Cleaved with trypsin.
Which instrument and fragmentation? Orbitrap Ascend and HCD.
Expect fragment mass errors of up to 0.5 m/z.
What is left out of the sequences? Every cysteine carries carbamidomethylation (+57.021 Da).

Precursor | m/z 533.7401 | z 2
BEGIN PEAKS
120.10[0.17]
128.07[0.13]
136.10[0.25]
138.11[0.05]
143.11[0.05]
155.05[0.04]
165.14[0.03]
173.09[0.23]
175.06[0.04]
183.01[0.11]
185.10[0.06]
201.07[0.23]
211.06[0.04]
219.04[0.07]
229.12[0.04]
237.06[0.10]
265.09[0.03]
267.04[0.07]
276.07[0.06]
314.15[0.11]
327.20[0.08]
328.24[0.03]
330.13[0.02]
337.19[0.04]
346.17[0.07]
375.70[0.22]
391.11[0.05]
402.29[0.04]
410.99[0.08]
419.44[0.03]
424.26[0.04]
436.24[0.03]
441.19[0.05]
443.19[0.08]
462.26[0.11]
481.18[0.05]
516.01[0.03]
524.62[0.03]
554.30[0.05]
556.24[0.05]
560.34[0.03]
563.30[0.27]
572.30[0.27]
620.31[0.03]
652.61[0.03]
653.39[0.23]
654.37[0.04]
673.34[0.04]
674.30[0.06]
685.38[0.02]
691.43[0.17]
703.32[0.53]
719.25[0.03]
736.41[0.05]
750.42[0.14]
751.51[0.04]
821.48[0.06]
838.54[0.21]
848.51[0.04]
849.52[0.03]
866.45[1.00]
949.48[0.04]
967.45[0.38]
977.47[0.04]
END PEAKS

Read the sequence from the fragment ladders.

Given a precursor m/z of 533.7401 and a charge of 2+, the neutral mass equals 1065.466 Da.

y ladder, starting at 19.018 for water plus a proton, read from the C-terminus:
y ion 185.10: +166.08 = a stretch that the mass alone does not identify
y ion 314.15: +129.05 = E
y ion 443.19: +129.04 = E
y ion 572.30: +129.11 = E
y ion 703.32: +131.02 = M
y ion 866.45: +163.13 = Y
y ion 967.45: +101.00 = T
The last y ion falls 99.02 short of MH+, which corresponds to V

So far the sequence reads VTYMEEE[166.08], with masses in place of the unread parts.

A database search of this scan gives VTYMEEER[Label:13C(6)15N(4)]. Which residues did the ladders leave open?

R[Label:13C(6)15N(4)] accounts for the 166.08 gap (calc. 166.109).
Total: 1065.468 Da calculated, 1065.466 Da from the precursor.

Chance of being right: 0.99
Matched peaks: y_6+ = 866.45, y_5+ = 703.32, y_7+ = 967.45, y_4+ = 572.30, imm Y = 136.10, a_2+ = 173.09, b_2+ = 201.07, y_2+ = 314.15, b_2-H2O+ = 183.01, y_3+ = 443.19, b_3-H2O+ = 346.17, y_1+ = 185.10, y_4-H2O+ = 554.30, y_7-H2O+ = 949.48, y_5-H2O+ = 685.38